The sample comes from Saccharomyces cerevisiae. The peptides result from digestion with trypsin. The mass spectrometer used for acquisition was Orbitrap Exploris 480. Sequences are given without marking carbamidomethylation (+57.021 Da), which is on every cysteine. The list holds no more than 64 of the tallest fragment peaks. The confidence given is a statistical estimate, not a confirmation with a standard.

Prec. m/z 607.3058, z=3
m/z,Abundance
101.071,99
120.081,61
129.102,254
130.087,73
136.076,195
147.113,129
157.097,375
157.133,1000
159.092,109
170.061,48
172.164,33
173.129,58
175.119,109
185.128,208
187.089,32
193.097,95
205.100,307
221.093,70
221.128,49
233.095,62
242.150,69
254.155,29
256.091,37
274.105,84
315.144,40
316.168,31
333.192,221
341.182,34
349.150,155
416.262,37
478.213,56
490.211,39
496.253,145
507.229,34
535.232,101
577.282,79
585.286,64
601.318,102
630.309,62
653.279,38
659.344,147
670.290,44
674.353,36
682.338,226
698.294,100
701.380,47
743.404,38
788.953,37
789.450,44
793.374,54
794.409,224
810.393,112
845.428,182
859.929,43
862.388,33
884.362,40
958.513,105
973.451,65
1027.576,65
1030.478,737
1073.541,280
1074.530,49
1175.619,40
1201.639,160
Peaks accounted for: 101.071 Imm-Q, 159.092 Imm-W, 175.119 y1, 205.100 a2, 233.095 b2, 256.091 int(GES-H2O), 274.105 int(GES), 416.262 y3, 601.318 y9²⁺, 659.344 y5, 701.380 y11²⁺, 794.409 y13²⁺, 845.428 y6, 859.929 y14²⁺, 862.388 b8, 958.513 y7, 1073.541 y8, 1201.639 y9
Peptide call: TMGESIKDIWNEQIR
ID confidence: almost certain, 99%
Mods: none
Theoretical neutral mass: 1818.8934 Da
Mass error: +1.2 ppm
Share of listed intensity explained: 28%
Source protein: MICOS complex subunit MIC12 (MIC12, P38341)
Organism: Saccharomyces cerevisiae
Precursor neutral mass: 1818.896 Da
Further peaks fit a co-eluting peptide: AIGYQWYWK/2 at m/z 607.80, with 147.113 y1, 185.128 b2, 242.150 b3, 333.192 y2, 496.253 y3, 682.338 y4, 810.393 y5, 973.451 y6, 1030.478 y7